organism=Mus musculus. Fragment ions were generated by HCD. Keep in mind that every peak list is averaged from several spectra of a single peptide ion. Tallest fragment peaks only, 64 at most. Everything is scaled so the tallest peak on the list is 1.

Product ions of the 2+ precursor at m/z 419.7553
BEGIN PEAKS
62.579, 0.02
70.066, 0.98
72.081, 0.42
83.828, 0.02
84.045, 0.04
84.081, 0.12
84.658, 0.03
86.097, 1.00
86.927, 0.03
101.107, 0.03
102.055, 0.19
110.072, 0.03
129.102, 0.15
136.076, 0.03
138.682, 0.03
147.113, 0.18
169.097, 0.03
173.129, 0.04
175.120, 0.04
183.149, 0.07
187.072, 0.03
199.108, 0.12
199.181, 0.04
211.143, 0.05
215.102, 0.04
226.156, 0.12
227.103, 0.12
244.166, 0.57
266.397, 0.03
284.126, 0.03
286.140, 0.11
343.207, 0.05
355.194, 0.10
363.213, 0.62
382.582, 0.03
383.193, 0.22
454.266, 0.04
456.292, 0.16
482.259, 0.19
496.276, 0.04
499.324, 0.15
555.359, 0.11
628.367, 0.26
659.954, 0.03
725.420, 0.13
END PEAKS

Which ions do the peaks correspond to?
y1 147.113
y2 244.166
y6 628.367
y7 725.420
y7++ 363.213
b2 211.143
b4 383.193
b5 496.276
y1-H2O 129.102
y2-H2O 226.156
a2 183.149
a4 355.194
internal DGI 286.140
internal PDGIV 482.259
immonium P 70.066
immonium V 72.081
immonium K-NH3 84.081
immonium L/I 86.097
immonium K 101.107

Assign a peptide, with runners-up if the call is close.
  IPDGIVPK | 0.99

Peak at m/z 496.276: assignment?
The ion at m/z 496.276 is b5, corresponding to the first 5 residues (IPDGI), charge 1+.

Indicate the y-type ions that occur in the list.
y1, y2, y6 and y7.